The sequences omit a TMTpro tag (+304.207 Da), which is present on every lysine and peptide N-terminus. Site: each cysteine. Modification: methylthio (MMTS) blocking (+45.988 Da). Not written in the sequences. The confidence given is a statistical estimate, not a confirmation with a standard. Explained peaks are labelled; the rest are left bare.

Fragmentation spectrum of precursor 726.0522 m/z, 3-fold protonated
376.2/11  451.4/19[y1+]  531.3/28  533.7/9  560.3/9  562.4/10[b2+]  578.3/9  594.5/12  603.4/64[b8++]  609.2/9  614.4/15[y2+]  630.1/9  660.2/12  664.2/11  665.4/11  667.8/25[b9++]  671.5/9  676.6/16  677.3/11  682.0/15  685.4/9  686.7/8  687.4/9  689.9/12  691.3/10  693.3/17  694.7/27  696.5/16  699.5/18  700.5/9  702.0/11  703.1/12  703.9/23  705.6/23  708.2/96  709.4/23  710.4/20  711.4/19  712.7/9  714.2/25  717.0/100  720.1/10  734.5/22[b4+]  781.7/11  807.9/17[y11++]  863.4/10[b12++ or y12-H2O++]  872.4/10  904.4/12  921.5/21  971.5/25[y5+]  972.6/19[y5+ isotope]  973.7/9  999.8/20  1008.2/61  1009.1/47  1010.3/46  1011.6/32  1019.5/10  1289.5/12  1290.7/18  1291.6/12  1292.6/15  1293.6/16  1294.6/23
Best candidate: QEGDRLSDEDLYK
ID confidence: 98%
PTMs: only the fixed ones
Calculated monoisotopic mass: 2175.1305 Da
Error: +2.0 ppm
Intensity explained: 18%
Backbone bonds with an ion: 6 of 12
Protein: Dedicator of cytokinesis protein 7 (DOCK7, Q96N67)
Position in protein: 475-487
Protein's organism: Homo sapiens
Stretches of unproven order: Q1-E2, G3-D4, R5-D8, D10-L11

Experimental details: The sample under study is from Homo sapiens. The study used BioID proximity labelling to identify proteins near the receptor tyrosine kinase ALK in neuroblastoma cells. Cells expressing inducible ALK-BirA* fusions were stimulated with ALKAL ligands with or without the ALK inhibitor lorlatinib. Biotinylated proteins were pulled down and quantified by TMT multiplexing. Sample conditions: strain: neuroblastoma cell line expressing inducible ALK-BirA*; material: cells; extract: streptavidin pull-down of biotinylated proteins. The sample was digested using trypsin. The measurements used Orbitrap Fusion Lumos as the mass spectrometer and CID for fragmentation. MS2 resolution: low (0.5 m/z tolerance).